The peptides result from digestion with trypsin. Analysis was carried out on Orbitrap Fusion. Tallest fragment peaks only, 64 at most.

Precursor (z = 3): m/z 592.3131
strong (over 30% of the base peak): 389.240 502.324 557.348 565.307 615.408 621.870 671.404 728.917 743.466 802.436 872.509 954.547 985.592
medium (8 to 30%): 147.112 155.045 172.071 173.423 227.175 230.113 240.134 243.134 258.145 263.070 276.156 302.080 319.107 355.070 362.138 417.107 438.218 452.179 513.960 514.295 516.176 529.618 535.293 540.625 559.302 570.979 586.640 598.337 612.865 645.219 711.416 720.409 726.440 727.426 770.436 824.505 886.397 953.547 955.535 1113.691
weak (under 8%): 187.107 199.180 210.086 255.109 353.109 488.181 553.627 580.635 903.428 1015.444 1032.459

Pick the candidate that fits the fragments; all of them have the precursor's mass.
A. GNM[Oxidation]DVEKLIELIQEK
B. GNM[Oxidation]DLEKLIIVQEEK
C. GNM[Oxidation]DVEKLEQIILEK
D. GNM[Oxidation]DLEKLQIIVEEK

C

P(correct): 0.99
Peak assignments: 147.112 [y1], 155.045 [b2-NH3], 172.071 [b2], 199.180 [int II-CO], 227.175 [int II], 243.134 [int LE], 255.109 [b3-CH4SO], 258.145 [y2-H2O], 263.070 [int M[Oxidation]D], 276.156 [y2], 302.080 [b3-NH3], 319.107 [b3], 362.138 [int M[Oxidation]DV], 389.240 [y3], 417.107 [b4-NH3], 502.324 [y4], 516.176 [b5-NH3], 535.293 [y13^3], 557.348 [y9^2], 570.979 [prec-CH4SO^3], 586.640 [prec-NH3^3], 612.865 [y10-H2O^2], 615.408 [y5], 621.870 [y10^2], 645.219 [b6-NH3], 671.404 [y11^2], 720.409 [y12-NH3^2], 726.440 [y6-NH3], 728.917 [y12^2], 743.466 [y6], 770.436 [y13-CH4SO^2], 802.436 [y13^2], 872.509 [y7], 886.397 [b8-NH3], 903.428 [b8], 985.592 [y8], 1015.444 [b9-NH3], 1032.459 [b9], 1113.691 [y9]